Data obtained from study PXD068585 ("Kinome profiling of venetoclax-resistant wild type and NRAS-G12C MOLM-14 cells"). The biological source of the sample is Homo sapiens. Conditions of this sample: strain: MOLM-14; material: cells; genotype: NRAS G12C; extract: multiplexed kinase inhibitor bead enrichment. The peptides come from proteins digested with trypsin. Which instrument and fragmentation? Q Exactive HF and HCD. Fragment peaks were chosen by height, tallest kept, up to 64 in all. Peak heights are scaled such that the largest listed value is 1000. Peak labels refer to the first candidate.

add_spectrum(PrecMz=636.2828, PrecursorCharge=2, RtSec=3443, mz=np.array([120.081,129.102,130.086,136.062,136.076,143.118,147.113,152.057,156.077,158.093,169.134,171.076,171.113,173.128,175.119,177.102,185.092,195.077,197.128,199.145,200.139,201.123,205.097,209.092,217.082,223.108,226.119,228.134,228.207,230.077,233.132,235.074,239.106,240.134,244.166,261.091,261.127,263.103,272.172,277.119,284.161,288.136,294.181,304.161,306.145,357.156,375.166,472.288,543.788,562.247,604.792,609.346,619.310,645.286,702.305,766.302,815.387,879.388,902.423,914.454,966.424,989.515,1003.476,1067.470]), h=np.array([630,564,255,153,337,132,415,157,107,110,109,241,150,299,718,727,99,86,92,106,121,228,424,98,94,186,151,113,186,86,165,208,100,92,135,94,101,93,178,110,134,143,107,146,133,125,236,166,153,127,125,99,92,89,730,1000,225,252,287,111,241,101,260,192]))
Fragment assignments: [(175.119, "y1 +R"), (304.161, "y2 +E"), (562.247, "y4 +EE"), (766.302, "y6 +GM(ox)"), (879.388, "y7 +L"), (966.424, "y8 +S"), (1067.470, "y9 +T"), (205.097, "b2 +GF"), (306.145, "b3 +T"), (158.093, "y1-NH3"), (645.286, "y5-CH4SO"), (702.305, "y6-CH4SO"), (815.387, "y7-CH4SO"), (902.423, "y8-CH4SO"), (288.136, "b3-H2O"), (375.166, "b4-H2O"), (177.102, "a2"), (120.081, "F immonium")]
What it could be: {"GFTSLGM(ox)EEER": "near certain"}
PTMs: oxidation on M7; Formula: C52H82N14O21S; Error: +0.8 ppm; Intensity explained: 47%; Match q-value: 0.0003; Protein: Conserved oligomeric Golgi complex subunit 3 (COG3, Q96JB2); Residues: 91-101; Stretches of unproven order: G1-F2, G6-M7